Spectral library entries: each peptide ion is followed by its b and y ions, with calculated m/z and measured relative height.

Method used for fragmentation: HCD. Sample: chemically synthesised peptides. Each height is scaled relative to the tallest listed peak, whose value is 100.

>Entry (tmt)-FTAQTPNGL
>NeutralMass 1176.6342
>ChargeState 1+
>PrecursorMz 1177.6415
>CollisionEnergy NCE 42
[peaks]
377.239 100 (b1), 478.286 100 (b2), 549.323 66 (b3), 677.382 47 (b4), 400.219 6 (y4), 303.166 5 (y3), 778.430 5 (b5)

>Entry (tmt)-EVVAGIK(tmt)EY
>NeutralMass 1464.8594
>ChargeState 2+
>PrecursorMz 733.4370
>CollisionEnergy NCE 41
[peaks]
359.213 100 (b1), 458.281 83 (b2), 685.408 70 (b5), 557.350 59 (b3), 628.387 43 (b4), 909.524 43 (y6), 668.382 36 (y3), 838.487 35 (y5),
798.492 28 (b6), 1008.593 21 (y7), 1107.661 15 (y8), 578.379 13 (b7 2+), 642.900 8 (b8 2+), 781.466 8 (y4)

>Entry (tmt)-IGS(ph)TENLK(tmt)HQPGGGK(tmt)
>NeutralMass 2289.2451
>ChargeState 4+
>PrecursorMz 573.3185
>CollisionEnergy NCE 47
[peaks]
644.393 100 (y5), 547.340 91 (y4), 343.254 41 (b1), 490.319 34 (y3), 376.276 30 (y1), 433.297 24 (y2), 400.276 23 (b2), 322.700 14 (y5 2+),
633.888 9 (y8 2+), 217.152 2 (y2 2+), 422.928 2 (y8 3+), 691.378 2 (b8 2+), 911.407 2 (b6), 772.451 1 (y6), 909.510 1 (y7)

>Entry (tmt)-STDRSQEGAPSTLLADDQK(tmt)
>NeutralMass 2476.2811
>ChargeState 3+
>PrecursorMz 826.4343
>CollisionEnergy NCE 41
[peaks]
504.334 100 (y2), 805.425 52 (y5), 376.276 49 (y1), 619.361 44 (y3), 673.331 39 (b11 2+), 723.855 38 (b12 2+), 581.289 36 (b9 2+), 533.277 35 (b3),
734.388 34 (y4), 517.259 25 (b7 2+), 545.770 25 (b8 2+), 918.509 25 (y6), 780.397 24 (b13 2+), 629.815 15 (b10 2+), 1161.570 15 (b9), 345.193 10 (b4 2+),
317.202 9 (b1), 1033.511 7 (b7), 1090.533 7 (b8), 836.939 6 (b14 2+), 1031.593 6 (y7), 388.709 5 (b5 2+), 418.250 5 (b2), 452.738 5 (b6 2+),
689.378 5 (b4), 904.469 5 (b6), 776.410 4 (b5), 929.971 4 (b16 2+), 787.417 3 (y13 2+), 987.484 3 (b17 2+), 1219.673 3 (y9), 1316.726 3 (y10),
872.457 2 (b15 2+), 973.013 2 (y16 2+)

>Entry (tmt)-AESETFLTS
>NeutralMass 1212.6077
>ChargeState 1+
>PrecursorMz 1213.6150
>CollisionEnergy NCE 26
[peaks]
1007.525 100 (b7), 894.441 72 (b6), 1108.572 64 (b8), 747.372 37 (b5), 646.325 27 (b4), 430.250 14 (b2), 517.282 7 (b3), 301.207 5 (b1)

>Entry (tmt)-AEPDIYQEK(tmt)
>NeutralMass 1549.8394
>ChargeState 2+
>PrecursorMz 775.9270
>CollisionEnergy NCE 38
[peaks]
430.250 100 (b2), 642.330 70 (b4), 1121.604 49 (y7), 376.276 45 (y1), 301.207 38 (b1), 909.524 38 (y5), 796.440 31 (y4), 633.377 23 (y3),
505.318 21 (y2), 918.477 21 (b6), 755.414 20 (b5), 1250.647 10 (y8), 1046.536 9 (b7), 1175.578 9 (b8)